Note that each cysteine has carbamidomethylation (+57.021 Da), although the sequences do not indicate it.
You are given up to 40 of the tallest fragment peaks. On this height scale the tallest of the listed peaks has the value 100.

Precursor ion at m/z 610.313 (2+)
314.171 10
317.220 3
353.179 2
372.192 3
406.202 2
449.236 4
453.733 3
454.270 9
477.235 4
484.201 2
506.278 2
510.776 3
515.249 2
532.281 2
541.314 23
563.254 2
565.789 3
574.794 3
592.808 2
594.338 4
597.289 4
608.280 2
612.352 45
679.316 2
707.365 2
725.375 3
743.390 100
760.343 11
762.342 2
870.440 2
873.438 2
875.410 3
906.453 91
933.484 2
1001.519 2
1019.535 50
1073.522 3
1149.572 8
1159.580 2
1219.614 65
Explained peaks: 317.22 y3; 454.27 y4; 541.31 y5; 612.35 y6; 743.39 y7; 372.19 y7++; 906.45 y8; 453.73 y8++; 1019.54 y9; 574.79 y10++; 314.17 b3; 477.24 b4; 608.28 b5; 679.32 b6; 1073.52 b10; 594.34 y6-H2O; 725.38 y7-H2O; 1001.52 y9-H2O; 565.79 y10-H2O++; 1219.61 precursor; 406.20 ELY internal
Candidates: {"AELYMASHGIK": "confident, 99%"}
Modifications: none
Theoretical neutral mass: 1218.6067 Da

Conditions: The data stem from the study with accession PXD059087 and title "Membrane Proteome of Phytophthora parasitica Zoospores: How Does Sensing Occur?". The origin of the sample is Phytophthora nicotianae. Sample conditions: material: zoospore flagella membrane fraction; time: zoospore stage; medium: V8 liquid medium, then 2% water agar for 7 days, zoospores released in water; extract: membrane-enriched (Mem-PER), SDS-PAGE gel band in-gel tryptic digest. The digest was prepared with trypsin. The instrument used was timsTOF Pro.